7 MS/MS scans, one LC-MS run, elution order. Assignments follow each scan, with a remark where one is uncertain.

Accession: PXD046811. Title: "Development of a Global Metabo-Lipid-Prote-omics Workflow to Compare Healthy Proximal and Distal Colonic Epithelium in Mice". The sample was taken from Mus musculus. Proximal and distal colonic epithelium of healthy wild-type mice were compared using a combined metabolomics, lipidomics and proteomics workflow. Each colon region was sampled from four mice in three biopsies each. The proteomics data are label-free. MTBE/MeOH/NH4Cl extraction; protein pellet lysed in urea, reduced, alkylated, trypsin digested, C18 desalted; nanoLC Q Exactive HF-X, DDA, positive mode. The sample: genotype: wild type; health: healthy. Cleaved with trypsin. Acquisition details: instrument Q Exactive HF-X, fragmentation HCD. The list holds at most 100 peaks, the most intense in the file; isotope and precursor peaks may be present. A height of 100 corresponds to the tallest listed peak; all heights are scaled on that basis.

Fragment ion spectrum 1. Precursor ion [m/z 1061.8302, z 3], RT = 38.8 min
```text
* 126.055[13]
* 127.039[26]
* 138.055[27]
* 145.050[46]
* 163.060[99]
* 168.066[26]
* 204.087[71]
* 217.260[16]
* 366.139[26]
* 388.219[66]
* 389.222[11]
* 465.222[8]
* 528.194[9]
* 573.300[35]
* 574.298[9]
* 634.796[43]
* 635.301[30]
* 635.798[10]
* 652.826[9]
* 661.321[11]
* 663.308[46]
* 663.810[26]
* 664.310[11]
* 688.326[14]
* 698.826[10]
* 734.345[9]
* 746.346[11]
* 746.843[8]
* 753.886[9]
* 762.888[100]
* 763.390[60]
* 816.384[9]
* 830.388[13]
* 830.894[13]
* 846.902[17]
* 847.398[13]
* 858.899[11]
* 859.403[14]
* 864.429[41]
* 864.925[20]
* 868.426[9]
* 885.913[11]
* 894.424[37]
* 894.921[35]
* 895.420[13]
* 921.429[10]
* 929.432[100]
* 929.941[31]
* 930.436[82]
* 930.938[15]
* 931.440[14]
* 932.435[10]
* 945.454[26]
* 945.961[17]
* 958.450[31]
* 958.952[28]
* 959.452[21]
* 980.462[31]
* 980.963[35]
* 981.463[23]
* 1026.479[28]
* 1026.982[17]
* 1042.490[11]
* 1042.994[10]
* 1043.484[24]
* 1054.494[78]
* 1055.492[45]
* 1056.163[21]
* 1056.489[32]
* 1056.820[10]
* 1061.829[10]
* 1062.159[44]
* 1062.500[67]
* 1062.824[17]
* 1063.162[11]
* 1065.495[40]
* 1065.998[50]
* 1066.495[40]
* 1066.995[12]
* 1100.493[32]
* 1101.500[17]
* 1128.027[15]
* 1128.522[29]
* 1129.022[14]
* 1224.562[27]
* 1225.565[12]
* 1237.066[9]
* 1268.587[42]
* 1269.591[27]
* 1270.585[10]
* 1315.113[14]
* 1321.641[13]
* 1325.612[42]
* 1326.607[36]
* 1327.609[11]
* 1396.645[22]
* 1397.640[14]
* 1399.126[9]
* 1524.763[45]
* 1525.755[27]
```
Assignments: 138.055: oxonium HexNAc fragment, 168.066: oxonium HexNAc-2H2O, 204.087: oxonium HexNAc, 366.139: oxonium HexHexNAc, 465.222: b9^2+, 859.403: y16-H2O^2+, 885.913: b17-H2O^2+, 929.432: b9, 930.436: b9 isotope, 931.440: b9 2nd isotope, 932.435: b9 3rd isotope, 958.450: Y3^3+, 1026.479: y20^2+, 1026.982: y20^2+ isotope, 1042.490: b20-H2O^2+, 1042.994: b20-H2O^2+ isotope
Proposed peptides:
#1 RPAASSDPFLSLNSTEDLAEGK carrying about 876 Da of N-glycan of unsettled composition, taking the precursor as the M+2 isotope peak - highly likely

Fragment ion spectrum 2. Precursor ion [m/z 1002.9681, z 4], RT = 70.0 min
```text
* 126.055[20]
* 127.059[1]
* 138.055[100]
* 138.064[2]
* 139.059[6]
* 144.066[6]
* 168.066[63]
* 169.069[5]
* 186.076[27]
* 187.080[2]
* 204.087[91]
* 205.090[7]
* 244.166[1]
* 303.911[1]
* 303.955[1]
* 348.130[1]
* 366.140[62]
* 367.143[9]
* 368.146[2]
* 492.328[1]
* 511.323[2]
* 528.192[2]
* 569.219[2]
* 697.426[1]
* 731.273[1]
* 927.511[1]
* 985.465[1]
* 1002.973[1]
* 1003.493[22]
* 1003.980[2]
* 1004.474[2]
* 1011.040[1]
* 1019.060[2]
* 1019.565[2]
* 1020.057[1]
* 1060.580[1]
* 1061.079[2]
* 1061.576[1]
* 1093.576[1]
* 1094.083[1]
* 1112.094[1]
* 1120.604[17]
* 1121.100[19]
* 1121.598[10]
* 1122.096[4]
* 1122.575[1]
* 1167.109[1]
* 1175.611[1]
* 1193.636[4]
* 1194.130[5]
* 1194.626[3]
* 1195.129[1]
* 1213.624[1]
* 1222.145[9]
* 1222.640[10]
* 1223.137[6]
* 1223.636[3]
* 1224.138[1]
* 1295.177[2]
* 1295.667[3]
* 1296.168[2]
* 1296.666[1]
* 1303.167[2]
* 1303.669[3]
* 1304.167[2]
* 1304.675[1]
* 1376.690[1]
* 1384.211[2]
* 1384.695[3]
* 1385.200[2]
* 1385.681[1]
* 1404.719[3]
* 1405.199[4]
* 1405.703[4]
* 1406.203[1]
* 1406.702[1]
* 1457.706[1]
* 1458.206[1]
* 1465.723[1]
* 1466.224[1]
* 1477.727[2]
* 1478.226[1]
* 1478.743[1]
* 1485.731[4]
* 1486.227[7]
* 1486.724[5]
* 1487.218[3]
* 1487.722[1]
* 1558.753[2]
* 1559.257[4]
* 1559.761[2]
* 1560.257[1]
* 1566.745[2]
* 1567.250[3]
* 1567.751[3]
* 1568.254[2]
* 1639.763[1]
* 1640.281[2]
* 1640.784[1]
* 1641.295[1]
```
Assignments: nothing assigned
Proposed peptides: no peptide assigned

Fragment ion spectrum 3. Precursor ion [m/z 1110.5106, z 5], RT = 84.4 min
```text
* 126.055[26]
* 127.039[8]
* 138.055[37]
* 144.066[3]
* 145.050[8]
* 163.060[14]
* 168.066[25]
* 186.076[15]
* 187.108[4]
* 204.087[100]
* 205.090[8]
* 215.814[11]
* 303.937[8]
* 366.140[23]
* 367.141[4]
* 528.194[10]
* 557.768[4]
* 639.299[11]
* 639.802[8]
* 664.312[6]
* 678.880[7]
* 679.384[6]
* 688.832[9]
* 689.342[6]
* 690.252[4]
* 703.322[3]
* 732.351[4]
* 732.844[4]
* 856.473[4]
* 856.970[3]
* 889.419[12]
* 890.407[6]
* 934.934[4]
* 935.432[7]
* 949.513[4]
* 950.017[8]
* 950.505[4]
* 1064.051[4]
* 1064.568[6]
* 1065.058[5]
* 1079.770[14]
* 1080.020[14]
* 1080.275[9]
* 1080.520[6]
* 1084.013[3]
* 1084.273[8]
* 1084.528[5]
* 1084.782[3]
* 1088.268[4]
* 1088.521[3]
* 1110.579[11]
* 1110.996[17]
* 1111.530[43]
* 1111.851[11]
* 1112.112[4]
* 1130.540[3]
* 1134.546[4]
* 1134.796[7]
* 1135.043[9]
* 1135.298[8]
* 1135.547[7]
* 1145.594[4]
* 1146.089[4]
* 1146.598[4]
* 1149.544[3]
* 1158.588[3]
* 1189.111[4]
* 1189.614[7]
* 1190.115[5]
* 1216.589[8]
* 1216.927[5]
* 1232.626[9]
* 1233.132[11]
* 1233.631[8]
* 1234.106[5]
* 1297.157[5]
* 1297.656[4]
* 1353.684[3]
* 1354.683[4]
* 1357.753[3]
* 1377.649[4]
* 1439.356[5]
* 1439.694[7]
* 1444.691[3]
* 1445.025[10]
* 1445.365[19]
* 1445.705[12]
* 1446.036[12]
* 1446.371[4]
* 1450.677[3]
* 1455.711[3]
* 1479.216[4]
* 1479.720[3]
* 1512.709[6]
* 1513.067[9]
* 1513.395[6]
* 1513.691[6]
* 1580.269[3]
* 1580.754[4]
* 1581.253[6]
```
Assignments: 138.055: oxonium HexNAc fragment, 144.066: oxonium HexNAc fragment, 168.066: oxonium HexNAc-2H2O, 186.076: oxonium HexNAc-H2O, 187.108: b2, 204.087: oxonium HexNAc, 205.090: oxonium HexNAc isotope, 366.140: oxonium HexHexNAc, 367.141: oxonium HexHexNAc isotope, 528.194: oxonium Hex2HexNAc, 557.768: b10^2+, 639.299: b11^2+, 639.802: b11^2+ isotope, 664.312: b6, 678.880: y11^2+, 679.384: y11^2+ isotope, 688.832: b12^2+, 732.351: b13^2+, 856.473: y14^2+, 856.970: y14^2+ isotope, 889.419: b8, 934.934: b16^2+, 935.432: b16^2+ isotope, 949.513: y15^2+, 950.017: y15^2+ isotope, 1064.051: y17^2+, 1134.546: Y1^4+, 1134.796: Y1^4+ isotope, 1135.043: Y1^4+ 2nd isotope, 1135.298: Y1^4+ 3rd isotope, 1145.594: y18^2+, 1146.089: y18^2+ isotope, 1146.598: y18^2+ 2nd isotope, 1189.111: y19^2+, 1189.614: y19^2+ isotope, 1190.115: y19^2+ 2nd isotope, 1232.626: y20^2+, 1233.132: y20^2+ isotope, 1233.631: y20^2+ 2nd isotope, 1353.684: y22^2+, 1444.691: Y0^3+, 1445.025: Y0^3+ isotope, 1445.365: Y0^3+ 2nd isotope, 1445.705: Y0^3+ 3rd isotope
Proposed peptides:
#1 VSPDHQPQPQYVSYN[Glycan:HexNAc2Hex5]QSSYTQWNLQPDTKYEIHLIK - highly likely
Formula: C242H363N53O96; Organism: Mus musculus; Order not fixed by the main ion series: V1-S2, P3-Q6, P7-Q8, P9-Q10, N15-Q16, T20-Q21, N23-Q25, P26-K36

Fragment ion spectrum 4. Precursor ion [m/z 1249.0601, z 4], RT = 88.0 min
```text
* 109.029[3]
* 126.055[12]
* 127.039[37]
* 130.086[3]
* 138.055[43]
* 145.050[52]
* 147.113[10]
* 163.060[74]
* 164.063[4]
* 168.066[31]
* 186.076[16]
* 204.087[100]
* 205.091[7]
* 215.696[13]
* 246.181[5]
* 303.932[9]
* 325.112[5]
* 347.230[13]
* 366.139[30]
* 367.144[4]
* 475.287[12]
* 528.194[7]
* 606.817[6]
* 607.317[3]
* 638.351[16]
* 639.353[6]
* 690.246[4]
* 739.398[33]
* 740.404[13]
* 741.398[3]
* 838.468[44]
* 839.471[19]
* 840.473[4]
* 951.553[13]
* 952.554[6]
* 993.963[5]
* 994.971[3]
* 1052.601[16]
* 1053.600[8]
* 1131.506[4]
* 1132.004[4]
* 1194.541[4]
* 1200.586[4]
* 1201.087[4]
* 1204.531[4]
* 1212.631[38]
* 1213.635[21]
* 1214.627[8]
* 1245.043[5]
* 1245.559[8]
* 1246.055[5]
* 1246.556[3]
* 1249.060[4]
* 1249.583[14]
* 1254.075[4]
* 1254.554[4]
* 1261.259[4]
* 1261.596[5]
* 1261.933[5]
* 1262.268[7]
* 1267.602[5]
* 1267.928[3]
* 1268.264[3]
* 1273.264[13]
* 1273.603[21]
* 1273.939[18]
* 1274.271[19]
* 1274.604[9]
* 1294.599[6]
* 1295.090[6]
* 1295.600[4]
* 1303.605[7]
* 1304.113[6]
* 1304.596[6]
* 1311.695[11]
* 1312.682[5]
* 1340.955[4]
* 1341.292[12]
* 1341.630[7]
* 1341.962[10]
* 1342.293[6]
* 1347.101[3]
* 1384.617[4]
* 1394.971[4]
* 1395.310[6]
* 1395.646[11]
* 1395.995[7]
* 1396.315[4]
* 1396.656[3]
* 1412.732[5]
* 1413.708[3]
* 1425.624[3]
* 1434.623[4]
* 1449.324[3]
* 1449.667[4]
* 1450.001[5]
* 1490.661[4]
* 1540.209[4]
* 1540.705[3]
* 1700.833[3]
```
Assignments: 130.086: y1-NH3, 138.055: oxonium HexNAc fragment, 147.113: y1, 168.066: oxonium HexNAc-2H2O, 186.076: oxonium HexNAc-H2O, 204.087: oxonium HexNAc, 205.091: oxonium HexNAc isotope, 246.181: y2, 347.230: y3, 366.139: oxonium HexHexNAc, 367.144: oxonium HexHexNAc isotope, 475.287: y4, 528.194: oxonium Hex2HexNAc, 606.817: y10^2+, 607.317: y10^2+ isotope, 638.351: y5, 639.353: y5 isotope, 739.398: y6, 740.404: y6 isotope, 838.468: y7, 839.471: y7 isotope, 840.473: y7 2nd isotope, 951.553: y8, 952.554: y8 isotope, 1052.601: y9, 1053.600: y9 isotope, 1194.541: y21^2+, 1212.631: y10, 1213.635: y10 isotope, 1249.060: prec^4+, 1273.264: Y1^3+, 1273.603: Y1^3+ isotope, 1273.939: Y1^3+ 2nd isotope, 1274.271: Y1^3+ 3rd isotope, 1311.695: y11, 1340.955: Y2^3+, 1341.292: Y2^3+ isotope, 1341.630: Y2^3+ 2nd isotope, 1341.962: Y2^3+ 3rd isotope, 1394.971: Y3^3+, 1395.310: Y3^3+ isotope, 1395.646: Y3^3+ 2nd isotope, 1412.732: y12, 1700.833: y16
Proposed peptides:
#1 RKDIN[Glycan:HexNAc2Hex6]STAQNVMFYDMGSGSTVC[Carbamidomethyl]TIVTYQTVK - highly likely
Formula: C206H334N44O92S3; Organism: Mus musculus; Order not fixed by the main ion series: R1-V11, M12-M16, G17-S20

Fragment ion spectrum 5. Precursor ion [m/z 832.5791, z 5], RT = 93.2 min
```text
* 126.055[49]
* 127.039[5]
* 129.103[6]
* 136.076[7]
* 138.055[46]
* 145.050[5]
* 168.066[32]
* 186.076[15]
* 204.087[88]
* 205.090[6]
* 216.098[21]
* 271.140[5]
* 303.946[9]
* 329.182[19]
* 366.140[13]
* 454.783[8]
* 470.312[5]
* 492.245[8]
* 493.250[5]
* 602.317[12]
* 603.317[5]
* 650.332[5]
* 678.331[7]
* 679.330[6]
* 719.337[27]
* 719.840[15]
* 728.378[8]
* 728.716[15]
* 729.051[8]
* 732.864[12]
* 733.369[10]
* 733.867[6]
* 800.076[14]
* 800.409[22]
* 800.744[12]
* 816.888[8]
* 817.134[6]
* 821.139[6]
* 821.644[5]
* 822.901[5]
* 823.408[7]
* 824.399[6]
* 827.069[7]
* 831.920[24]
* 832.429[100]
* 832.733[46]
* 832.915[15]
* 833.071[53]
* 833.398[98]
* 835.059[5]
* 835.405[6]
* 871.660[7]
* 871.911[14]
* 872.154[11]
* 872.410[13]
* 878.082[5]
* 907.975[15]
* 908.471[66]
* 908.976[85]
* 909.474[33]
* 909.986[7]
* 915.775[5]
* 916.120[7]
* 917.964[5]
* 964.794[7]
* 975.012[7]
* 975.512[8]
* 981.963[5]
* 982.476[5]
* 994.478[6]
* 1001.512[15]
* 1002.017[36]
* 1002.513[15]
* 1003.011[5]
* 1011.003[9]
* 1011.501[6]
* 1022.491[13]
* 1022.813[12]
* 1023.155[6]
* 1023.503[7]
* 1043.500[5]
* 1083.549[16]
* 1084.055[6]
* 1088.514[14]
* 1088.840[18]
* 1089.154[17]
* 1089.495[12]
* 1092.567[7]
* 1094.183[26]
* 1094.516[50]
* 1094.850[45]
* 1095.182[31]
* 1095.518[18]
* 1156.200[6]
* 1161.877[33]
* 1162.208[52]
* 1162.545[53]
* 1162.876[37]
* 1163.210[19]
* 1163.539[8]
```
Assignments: 129.103: y1-H2O, 138.055: oxonium HexNAc fragment, 168.066: oxonium HexNAc-2H2O, 186.076: oxonium HexNAc-H2O, 204.087: oxonium HexNAc, 205.090: oxonium HexNAc isotope, 216.098: b2, 366.140: oxonium HexHexNAc, 650.332: y12-NH3^2+, 835.059: b22^3+, 835.405: b8, 871.660: Y1^4+, 871.911: Y1^4+ isotope, 872.154: Y1^4+ 2nd isotope, 872.410: Y1^4+ 3rd isotope, 1022.491: y27^3+, 1094.183: Y0^3+, 1094.516: Y0^3+ isotope, 1094.850: Y0^3+ 2nd isotope, 1095.182: Y0^3+ 3rd isotope, 1161.877: Y1^3+, 1162.208: Y1^3+ isotope, 1162.545: Y1^3+ 2nd isotope, 1162.876: Y1^3+ 3rd isotope
Proposed peptides:
#1 TNSSFIQGFVDHVKEDC[Carbamidomethyl]DRLGPGVSDIC[Carbamidomethyl]K, glycosylated (about 876 Da of glycan, composition uncertain), taking the precursor as the M+2 isotope peak - highly likely

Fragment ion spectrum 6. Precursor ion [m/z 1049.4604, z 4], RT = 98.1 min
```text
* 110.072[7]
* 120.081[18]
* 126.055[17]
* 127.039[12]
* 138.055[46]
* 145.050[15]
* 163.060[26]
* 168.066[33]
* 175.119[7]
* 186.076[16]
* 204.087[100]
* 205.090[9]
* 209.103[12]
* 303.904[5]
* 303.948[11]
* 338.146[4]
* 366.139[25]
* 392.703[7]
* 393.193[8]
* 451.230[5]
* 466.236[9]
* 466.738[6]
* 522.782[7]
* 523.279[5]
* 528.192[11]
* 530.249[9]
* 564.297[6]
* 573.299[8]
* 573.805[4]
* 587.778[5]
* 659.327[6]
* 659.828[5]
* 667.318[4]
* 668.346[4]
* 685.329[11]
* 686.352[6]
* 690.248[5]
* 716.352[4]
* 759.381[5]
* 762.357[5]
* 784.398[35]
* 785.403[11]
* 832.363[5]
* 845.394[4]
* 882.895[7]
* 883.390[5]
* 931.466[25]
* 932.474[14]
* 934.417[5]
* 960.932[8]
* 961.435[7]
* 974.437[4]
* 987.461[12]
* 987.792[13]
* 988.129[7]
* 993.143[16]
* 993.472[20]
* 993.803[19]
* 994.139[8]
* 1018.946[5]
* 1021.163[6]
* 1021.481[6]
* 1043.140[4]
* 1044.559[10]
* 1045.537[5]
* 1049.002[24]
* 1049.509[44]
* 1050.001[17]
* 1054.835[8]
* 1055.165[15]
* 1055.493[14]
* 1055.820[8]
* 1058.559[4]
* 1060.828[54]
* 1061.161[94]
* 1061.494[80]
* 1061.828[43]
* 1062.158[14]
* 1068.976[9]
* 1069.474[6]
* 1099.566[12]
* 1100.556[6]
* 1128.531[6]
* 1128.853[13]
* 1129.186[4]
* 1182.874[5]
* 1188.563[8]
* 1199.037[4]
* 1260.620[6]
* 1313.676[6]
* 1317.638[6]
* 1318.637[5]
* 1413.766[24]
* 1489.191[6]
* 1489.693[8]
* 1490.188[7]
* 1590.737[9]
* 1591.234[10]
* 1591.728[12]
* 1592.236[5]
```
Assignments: 110.072: immonium H, 120.081: immonium F, 138.055: oxonium HexNAc fragment, 168.066: oxonium HexNAc-2H2O, 175.119: y1, 186.076: oxonium HexNAc-H2O, 204.087: oxonium HexNAc, 205.090: oxonium HexNAc isotope, 209.103: b2, 338.146: b3, 366.139: oxonium HexHexNAc, 392.703: b7^2+, 393.193: y3, 451.230: b4, 466.236: b8^2+, 466.738: b8^2+ isotope, 522.782: b9^2+, 523.279: b9^2+ isotope, 528.192: oxonium Hex2HexNAc, 530.249: y4, 564.297: b10-H2O^2+, 573.299: b10^2+, 573.805: b10^2+ isotope, 587.778: y10^2+, 659.327: b12^2+, 659.828: b12^2+ isotope, 667.318: b6-H2O, 685.329: b6, 716.352: y6, 759.381: b14^2+, 784.398: b7, 785.403: b7 isotope, 845.394: y7, 931.466: b8, 932.474: b8 isotope, 974.437: y8, 993.143: Y0^3+, 993.472: Y0^3+ isotope, 993.803: Y0^3+ 2nd isotope, 994.139: Y0^3+ 3rd isotope, 1044.559: b9, 1060.828: Y1^3+, 1061.161: Y1^3+ isotope, 1061.494: Y1^3+ 2nd isotope, 1061.828: Y1^3+ 3rd isotope, 1128.531: Y2^3+, 1260.620: b11, 1317.638: b12, 1318.637: b12 isotope, 1489.191: Y0^2+, 1489.693: Y0^2+ isotope, 1490.188: Y0^2+ 2nd isotope, 1590.737: Y1^2+, 1591.234: Y1^2+ isotope, 1591.728: Y1^2+ 2nd isotope, 1592.236: Y1^2+ 3rd isotope
Proposed peptides:
#1 HAELSFVFLTDGVTGN[Glycan:HexNAc2Hex5]DSLEESVHSMR with an M+1 precursor - highly likely
Formula: C174H273N37O80S; Organism: Mus musculus; Order not fixed by the main ion series: H1-A2, S5-F6, V13-T14, G15-D17, S18-L19, S22-V23, S25-M26

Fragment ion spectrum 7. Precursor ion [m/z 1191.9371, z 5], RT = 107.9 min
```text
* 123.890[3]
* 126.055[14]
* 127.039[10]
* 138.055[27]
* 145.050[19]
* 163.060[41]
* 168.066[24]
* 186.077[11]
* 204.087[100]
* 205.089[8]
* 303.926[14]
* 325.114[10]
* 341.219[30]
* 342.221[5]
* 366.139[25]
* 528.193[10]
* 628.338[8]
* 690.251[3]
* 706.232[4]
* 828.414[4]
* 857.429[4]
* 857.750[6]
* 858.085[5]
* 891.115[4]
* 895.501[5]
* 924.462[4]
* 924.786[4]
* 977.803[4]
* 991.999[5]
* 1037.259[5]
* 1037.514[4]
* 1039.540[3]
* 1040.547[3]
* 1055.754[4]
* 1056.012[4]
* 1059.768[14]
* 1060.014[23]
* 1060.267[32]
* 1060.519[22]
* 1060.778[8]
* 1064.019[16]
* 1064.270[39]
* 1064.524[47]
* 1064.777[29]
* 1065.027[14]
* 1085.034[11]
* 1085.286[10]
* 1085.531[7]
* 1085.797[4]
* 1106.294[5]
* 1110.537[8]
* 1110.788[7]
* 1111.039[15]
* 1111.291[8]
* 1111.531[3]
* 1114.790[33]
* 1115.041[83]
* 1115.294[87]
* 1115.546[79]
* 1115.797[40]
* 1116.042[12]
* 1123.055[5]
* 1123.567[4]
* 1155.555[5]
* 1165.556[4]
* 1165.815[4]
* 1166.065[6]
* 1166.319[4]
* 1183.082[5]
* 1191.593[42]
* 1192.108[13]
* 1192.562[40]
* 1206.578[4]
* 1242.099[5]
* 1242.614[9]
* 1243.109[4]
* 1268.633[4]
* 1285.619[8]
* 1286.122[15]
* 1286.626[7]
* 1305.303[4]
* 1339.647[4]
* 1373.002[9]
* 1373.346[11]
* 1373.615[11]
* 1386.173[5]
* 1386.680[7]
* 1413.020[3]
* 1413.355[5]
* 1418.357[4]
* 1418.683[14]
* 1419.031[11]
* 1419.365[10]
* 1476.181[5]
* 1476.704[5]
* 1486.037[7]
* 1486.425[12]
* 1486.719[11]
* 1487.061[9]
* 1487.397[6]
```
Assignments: 138.055: oxonium HexNAc fragment, 168.066: oxonium HexNAc-2H2O, 186.077: oxonium HexNAc-H2O, 204.087: oxonium HexNAc, 205.089: oxonium HexNAc isotope, 341.219: y3, 342.221: y3 isotope, 366.139: oxonium HexHexNAc, 528.193: oxonium Hex2HexNAc, 628.338: b6, 828.414: y21^3+, 857.429: y22^3+, 895.501: b9, 1064.019: b20^2+, 1114.790: Y1^4+, 1115.041: Y1^4+ isotope, 1115.294: Y1^4+ 2nd isotope, 1115.546: Y1^4+ 3rd isotope, 1165.556: Y2^4+, 1165.815: Y2^4+ isotope, 1166.065: Y2^4+ 2nd isotope, 1166.319: Y2^4+ 3rd isotope, 1242.099: y21^2+, 1285.619: y22^2+, 1286.122: y22^2+ isotope, 1286.626: y22^2+ 2nd isotope, 1418.357: Y0^3+, 1418.683: Y0^3+ isotope, 1486.037: Y1^3+
Proposed peptides:
#1 RPATTTPGLSLNNC[Carbamidomethyl]TVSPVC[Carbamidomethyl]HLIMDSLFSQC[Carbamidomethyl]HAFVPPK with an N-glycan of composition HexNAc2Hex8 (+1702.581 Da) (unlocalised) - highly likely